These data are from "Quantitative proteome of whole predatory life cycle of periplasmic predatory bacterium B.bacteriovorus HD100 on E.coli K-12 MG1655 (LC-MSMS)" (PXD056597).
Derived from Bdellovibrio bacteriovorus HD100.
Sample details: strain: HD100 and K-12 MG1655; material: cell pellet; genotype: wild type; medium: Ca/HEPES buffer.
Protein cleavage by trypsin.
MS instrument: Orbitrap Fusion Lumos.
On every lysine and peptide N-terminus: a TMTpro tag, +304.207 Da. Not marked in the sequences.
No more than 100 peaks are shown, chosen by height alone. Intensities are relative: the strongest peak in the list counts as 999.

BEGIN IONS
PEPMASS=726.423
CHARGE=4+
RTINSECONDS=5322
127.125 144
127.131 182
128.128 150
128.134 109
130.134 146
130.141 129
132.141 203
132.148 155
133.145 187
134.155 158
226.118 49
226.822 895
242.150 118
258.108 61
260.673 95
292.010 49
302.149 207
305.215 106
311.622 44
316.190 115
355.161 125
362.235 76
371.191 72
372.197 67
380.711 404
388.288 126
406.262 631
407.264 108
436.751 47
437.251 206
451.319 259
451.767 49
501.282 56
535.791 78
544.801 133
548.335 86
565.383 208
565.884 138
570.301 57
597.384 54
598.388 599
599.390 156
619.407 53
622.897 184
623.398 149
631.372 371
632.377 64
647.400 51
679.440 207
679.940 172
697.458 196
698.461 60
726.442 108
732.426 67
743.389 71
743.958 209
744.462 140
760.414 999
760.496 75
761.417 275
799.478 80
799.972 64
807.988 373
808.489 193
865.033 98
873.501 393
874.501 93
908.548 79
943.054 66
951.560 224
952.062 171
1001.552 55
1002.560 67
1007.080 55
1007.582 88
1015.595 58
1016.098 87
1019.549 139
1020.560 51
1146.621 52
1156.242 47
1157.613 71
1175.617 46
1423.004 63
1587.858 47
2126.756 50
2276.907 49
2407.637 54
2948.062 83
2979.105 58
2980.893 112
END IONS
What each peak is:
760.414  b4
406.262  b1
598.388  y2
873.501  b5
807.988  y8++
631.372  b3
761.417  b4 isotope
451.319  y1
951.560  y11++
743.958  y7++
565.383  y4++
679.440  y6++
132.141  tag reporter
697.458  y3
808.489  y8++ isotope
133.145  tag reporter
622.897  y5++
127.131  tag reporter
679.940  y6++ isotope
952.062  y11++ isotope
134.155  tag reporter
599.390  y2 isotope
132.148  tag reporter
128.128  tag reporter
623.398  y5++ isotope
130.134  tag reporter
127.125  tag reporter
744.462  y7++ isotope
565.884  y4++ isotope
130.141  tag reporter
355.161  int. PQE
242.150  int. LQ
128.134  tag reporter
407.264  b1 isotope
305.215  tag ion
874.501  b5 isotope
1007.582  y12-NH3++ isotope
1016.098  y12++ isotope
548.335  int. DK
799.478  y8-NH3++
371.191  int. QEL
743.389  b4-NH3
1157.613  b8-H2O
1002.560  b6 isotope
943.054  y11-NH3++
632.377  b3 isotope
258.108  int. QE
698.461  y3 isotope
1015.595  y12++
1001.552  b6
1007.080  y12-NH3++
647.400  int. DKV
226.118  int. PQ
1175.617  b8
Ranking: {"TPQELQSSLQELDKVFK": "99%"}
Mods: only the fixed ones
Calculated mass: 2901.6633 Da
From protein: TIGR03545 family protein (Bd2946, Q6MJ40)
Species: Bdellovibrio bacteriovorus
Measured neutral mass: 2901.663 Da
Order not fixed by the main ion series: P2-Q3